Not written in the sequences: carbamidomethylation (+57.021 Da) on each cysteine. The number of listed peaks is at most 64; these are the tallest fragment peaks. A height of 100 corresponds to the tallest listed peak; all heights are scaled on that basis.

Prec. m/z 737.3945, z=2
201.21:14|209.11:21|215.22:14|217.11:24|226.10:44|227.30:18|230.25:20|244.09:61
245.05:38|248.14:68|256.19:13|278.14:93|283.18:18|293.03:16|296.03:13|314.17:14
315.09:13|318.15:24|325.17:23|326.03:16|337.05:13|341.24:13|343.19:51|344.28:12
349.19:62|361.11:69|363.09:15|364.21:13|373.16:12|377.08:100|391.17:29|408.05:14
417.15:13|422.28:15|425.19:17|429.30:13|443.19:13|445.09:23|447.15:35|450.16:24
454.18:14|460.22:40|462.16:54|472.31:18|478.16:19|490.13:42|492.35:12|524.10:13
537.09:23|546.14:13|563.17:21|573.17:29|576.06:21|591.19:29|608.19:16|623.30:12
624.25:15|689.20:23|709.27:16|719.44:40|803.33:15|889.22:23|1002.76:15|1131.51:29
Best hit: DKVEITVIEEGNK (prob. 0.99)
Modifications: none
Chemical formula: C63H108N16O24
Matched intensity: 19%
From protein: RNA-binding protein KhpB (khpB, Q01620)
Protein positions: 27-39
Species: Bacillus subtilis
Interpreted peaks:
m/z 244.09: b2
m/z 343.19: b3
m/z 226.10: b2-H2O
m/z 447.15: y4
m/z 1131.51: y10
m/z 318.15: y3
m/z 325.17: b3-H2O
m/z 689.20: y6
m/z 472.31: b4
m/z 454.18: b4-H2O

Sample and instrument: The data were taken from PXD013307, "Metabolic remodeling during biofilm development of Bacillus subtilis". Sample source (organism): Bacillus subtilis subsp. subtilis NCIB 3610 = ATCC 6051 = DSM 10. Recorded for this sample: strain: NCIB 3610; material: pellicle biofilm cells; time: 28 h. Protein digestion was performed with trypsin. For these spectra the fragmentation method was HCD. Fragments were measured at unit resolution, so match them within 0.5 m/z.